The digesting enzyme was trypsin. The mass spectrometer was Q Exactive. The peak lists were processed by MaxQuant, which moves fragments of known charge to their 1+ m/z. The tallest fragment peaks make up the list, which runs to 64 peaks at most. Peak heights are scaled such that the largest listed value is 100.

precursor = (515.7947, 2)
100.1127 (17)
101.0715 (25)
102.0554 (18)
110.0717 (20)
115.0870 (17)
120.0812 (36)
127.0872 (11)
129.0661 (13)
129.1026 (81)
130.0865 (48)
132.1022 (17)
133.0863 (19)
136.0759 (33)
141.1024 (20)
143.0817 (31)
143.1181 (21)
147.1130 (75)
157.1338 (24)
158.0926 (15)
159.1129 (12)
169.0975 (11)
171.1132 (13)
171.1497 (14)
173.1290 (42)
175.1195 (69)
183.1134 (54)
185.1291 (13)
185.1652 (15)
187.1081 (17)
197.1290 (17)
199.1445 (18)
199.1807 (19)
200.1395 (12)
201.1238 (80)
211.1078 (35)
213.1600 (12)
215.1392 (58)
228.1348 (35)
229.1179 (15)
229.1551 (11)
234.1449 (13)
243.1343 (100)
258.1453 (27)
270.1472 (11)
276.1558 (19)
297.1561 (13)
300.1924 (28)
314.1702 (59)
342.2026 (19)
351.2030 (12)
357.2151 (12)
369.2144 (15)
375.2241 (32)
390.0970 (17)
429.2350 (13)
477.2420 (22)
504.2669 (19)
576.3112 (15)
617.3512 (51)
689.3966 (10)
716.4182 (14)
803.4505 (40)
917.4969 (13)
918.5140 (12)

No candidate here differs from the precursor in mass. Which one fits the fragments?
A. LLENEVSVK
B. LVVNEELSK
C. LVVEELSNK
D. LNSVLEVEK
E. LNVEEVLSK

D. Matched b and y fragment ions: 2 for A, 4 for B, 3 for C, 9 for D and 5 for E.

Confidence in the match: 99%
Ion assignments: 147.1130 -> y(1) +K, 276.1558 -> y(2) +E, 375.2241 -> y(3) +V, 504.2669 -> y(4) +E, 617.3512 -> y(5) +L, 716.4182 -> y(6) +V, 803.4505 -> y(7) +S, 917.4969 -> y(8) +N, 228.1348 -> b(2) +LN, 129.1026 -> y(1)-H2O, 130.0865 -> y(1)-NH3, 258.1453 -> y(2)-H2O, 357.2151 -> y(3)-H2O, 211.1078 -> b(2)-NH3, 297.1561 -> b(3)-H2O, 200.1395 -> a(2), 300.1924 -> int SVL, 342.2026 -> int VLE, 429.2350 -> int SVLE, 102.0554 -> imm(E)